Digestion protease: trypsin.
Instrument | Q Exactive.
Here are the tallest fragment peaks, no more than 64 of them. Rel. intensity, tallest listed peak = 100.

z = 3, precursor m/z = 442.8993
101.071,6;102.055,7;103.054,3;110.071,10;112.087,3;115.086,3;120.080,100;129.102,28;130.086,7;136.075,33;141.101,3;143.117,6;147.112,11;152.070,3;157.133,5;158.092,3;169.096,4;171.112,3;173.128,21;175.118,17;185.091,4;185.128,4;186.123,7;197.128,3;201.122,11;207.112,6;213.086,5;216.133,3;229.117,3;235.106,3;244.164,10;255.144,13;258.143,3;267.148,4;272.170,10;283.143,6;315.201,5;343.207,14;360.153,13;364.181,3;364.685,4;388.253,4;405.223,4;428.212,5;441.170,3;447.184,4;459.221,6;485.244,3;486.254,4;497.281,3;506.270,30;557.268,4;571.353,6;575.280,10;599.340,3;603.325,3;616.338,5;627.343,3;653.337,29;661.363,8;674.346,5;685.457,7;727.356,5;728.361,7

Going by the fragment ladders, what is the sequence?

The precursor ion at m/z 442.8993 carries charge 3+, so its neutral mass is 1325.676 Da.

Start at 19.018 (water plus a proton) and follow the y series from the C-terminus:
y1 175.118: +156.100 = R
y2 272.170: +97.052 = P
y3 343.207: +71.037 = A
y4 506.270: +163.063 = Y
y5 653.337: +147.067 = F
The whole peptide (MH+) lies 673.35 above the last y ion, matching a stretch that the mass alone does not identify

The b series goes from the N-terminus, and its starting value is a proton (1.007):
b2 216.133: +215.126 = a mass that would fit K + S
b4 428.212: +212.079 = a mass that would fit D + P
b5 575.280: +147.068 = F
b6 674.346: +99.066 = V

These steps get as far as <gap 215.126><gap 212.079>FVFYAPR, leaving the gaps open.

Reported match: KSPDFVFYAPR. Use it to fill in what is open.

- KS: calculated 215.127, observed 215.126
- PD: calculated 212.080, observed 212.079
The peptide's calculated mass is 1325.677 Da.

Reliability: 0.99
Assignments: [(120.08, "immonium F"), (136.08, "immonium Y"), (506.27, "y4"), (653.34, "y5"), (175.12, "y1"), (343.21, "y3"), (360.15, "int(PDF)"), (255.14, "y2-NH3"), (575.28, "b5"), (272.17, "y2"), (459.22, "int(PDFV)"), (207.11, "int(YA-CO)"), (213.09, "int(PD)"), (428.21, "b4"), (674.35, "b6"), (185.09, "int(SP)"), (447.18, "int(SPDF)"), (557.27, "b5-H2O"), (169.10, "int(AP)"), (112.09, "immonium R-NH3"), (158.09, "y1-NH3"), (235.11, "int(YA)"), (141.10, "int(AP-CO)"), (216.13, "b2")]